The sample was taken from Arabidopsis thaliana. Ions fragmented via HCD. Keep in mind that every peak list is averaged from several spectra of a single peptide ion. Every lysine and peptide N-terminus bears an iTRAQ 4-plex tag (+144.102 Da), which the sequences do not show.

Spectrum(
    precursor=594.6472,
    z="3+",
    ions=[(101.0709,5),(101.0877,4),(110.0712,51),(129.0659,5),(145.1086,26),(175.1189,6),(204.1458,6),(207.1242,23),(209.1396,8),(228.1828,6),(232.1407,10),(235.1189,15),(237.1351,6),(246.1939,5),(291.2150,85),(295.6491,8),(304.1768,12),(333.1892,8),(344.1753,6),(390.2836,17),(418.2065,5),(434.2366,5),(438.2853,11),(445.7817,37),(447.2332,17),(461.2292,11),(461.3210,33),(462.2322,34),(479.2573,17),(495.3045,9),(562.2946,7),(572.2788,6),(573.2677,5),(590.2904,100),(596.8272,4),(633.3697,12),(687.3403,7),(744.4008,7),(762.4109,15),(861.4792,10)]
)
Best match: STEQPPHVEGDAVK (confident)
Mods: only the fixed ones
Formula: C71[13C]6H124N20[15N]2O26
Calculated monoisotopic mass: 1780.9199 Da
Explained intensity: 78%
Order not fixed by the main ion series: P6-H7, G10-D11
Matched peaks: 291.2150 [y1]; 390.2836 [y2]; 461.3210 [y3]; 633.3697 [y5]; 762.4109 [y6]; 861.4792 [y7]; 596.8272 [y10++]; 232.1407 [b1]; 333.1892 [b2]; 462.2322 [b3]; 590.2904 [b4]; 687.3403 [b5]; 461.2292 [b7++]; 744.4008 [y6-H2O]; 572.2788 [b4-H2O]; 573.2677 [b4-NH3]; 204.1458 [a1]; 434.2366 [a3]; 562.2946 [a4]; 207.1242 [PH-CO internal]; 209.1396 [HV-CO internal]; 235.1189 [PH internal]; 237.1351 [HV internal]; 101.0709 [Q immonium]; 110.0712 [H immonium]; 145.1086 [whole tag]